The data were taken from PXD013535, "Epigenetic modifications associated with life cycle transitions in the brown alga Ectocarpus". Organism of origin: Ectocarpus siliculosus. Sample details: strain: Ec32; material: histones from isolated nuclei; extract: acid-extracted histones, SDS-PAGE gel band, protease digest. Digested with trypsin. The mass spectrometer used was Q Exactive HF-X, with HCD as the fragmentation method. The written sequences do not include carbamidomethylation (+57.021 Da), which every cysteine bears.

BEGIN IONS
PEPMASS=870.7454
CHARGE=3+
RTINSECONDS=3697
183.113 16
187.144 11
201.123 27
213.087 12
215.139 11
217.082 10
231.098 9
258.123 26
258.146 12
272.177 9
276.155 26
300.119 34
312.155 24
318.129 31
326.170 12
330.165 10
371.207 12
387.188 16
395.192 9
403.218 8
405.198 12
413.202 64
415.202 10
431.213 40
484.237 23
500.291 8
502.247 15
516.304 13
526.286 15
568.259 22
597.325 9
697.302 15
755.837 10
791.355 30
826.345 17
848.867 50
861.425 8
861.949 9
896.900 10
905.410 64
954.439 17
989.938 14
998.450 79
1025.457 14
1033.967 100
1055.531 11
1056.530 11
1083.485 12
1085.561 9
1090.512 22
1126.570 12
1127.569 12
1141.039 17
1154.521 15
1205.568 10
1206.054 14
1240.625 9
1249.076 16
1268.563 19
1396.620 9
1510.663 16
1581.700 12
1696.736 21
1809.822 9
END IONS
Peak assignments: [(276.155, "y2"), (405.198, "y3"), (568.259, "y4"), (697.302, "y5"), (826.345, "y6"), (954.439, "y7"), (1083.485, "y8"), (1154.521, "y9"), (1268.563, "y10"), (1396.620, "y11"), (1510.663, "y12"), (755.837, "y12++"), (1581.700, "y13"), (791.355, "y13++"), (1696.736, "y14"), (848.867, "y14++"), (1809.822, "y15"), (905.410, "y15++"), (998.450, "y16++"), (1033.967, "y17++"), (1090.512, "y18++"), (1141.039, "y19++"), (1249.076, "y21++"), (201.123, "b2"), (330.165, "b3"), (431.213, "b4"), (258.146, "y2-H2O"), (387.188, "y3-H2O"), (896.900, "y15-NH3++"), (989.938, "y16-NH3++"), (1025.457, "y17-NH3++"), (183.113, "b2-H2O"), (312.155, "b3-H2O"), (413.202, "b4-H2O"), (526.286, "b5-H2O"), (597.325, "b6-H2O"), (403.218, "a4"), (187.144, "TI-CO internal"), (213.087, "ET-H2O internal"), (215.139, "TI internal"), (217.082, "SE internal"), (231.098, "ET internal"), (258.123, "AW internal"), (300.119, "SET-H2O internal"), (318.129, "SET internal"), (371.207, "IAW internal")]
Proposed peptide: ISETIAWLDANQNAEKEEYEEK
Confidence: high
Mods: none; Chemical formula: C113H172N28O43; Matched intensity: 84%; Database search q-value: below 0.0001; Protein match: Molecular chaperones HSP70/HSC70, HSP70 superfamily (HSP, D7FZN2); Protein positions: 577-598; Observed mass: 2609.214 Da